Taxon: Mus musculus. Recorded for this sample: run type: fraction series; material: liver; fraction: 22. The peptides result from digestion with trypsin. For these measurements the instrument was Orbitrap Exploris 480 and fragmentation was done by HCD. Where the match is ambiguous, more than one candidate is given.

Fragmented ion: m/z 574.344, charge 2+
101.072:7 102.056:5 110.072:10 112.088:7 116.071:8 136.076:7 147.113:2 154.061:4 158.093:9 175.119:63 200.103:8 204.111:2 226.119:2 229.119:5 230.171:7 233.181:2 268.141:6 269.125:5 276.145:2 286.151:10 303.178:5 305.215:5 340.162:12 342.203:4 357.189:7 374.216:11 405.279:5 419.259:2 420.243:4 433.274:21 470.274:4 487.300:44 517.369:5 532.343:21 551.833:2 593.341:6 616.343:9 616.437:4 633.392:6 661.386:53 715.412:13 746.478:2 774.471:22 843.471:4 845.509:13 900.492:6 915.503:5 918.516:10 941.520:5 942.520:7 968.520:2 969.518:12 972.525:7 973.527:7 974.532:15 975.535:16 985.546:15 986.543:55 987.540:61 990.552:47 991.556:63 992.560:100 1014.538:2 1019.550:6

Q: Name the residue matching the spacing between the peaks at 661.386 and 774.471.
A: Observed difference: 113.085. Matching residue: leucine or isoleucine (L/I). Residue mass: 113.084.

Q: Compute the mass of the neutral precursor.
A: 1146.673 Da = 2 × (m/z − 1.00728).

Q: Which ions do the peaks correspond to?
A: 101.072 = Imm-Q | 102.056 = Imm-E | 112.088 = Imm-R-NH3 | 158.093 = y1-NH3+ | 175.119 = y1+ | 286.151 = y2-NH3+ | 303.178 = y2+ | 305.215 = cleaved tag | 342.203 = int(VEI) | 357.189 = y3-NH3+ | 374.216 = y3+ | 405.279 = a1+ | 433.274 = b1+ | 470.274 = y4-NH3+ | 487.300 = y4+ | 532.343 = b2+ | 616.343 = y5+ | 633.392 = a3+ | 661.386 = b3+ | 715.412 = y6+ | 746.478 = a4+ | 774.471 = b4+ | 845.509 = b5+

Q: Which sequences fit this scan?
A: (tmtpro)-QVEIAQR, probability 99%